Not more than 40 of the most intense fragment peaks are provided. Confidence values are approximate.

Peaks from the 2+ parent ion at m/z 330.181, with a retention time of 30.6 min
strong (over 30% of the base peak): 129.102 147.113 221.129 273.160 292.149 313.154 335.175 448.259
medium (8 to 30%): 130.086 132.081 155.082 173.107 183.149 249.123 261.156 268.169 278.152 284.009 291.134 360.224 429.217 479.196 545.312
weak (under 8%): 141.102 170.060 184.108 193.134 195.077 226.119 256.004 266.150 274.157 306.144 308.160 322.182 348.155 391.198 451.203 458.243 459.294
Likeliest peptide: NPLGMK - 80%; alternatively NPIGMK - 15%
Matched peaks for the leading candidate: 129.102 is y1-H2O; 130.086 is y1-NH3; 147.113 is y1; 184.108 is a2; 195.077 is b2-NH3; 273.160 is y5²⁺; 278.152 is y2; 308.160 is b3-NH3; 335.175 is y3; 448.259 is y4; 545.312 is y5

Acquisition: The analysed material came from Homo sapiens. The peptides come from proteins digested with trypsin. The fragments were produced by HCD.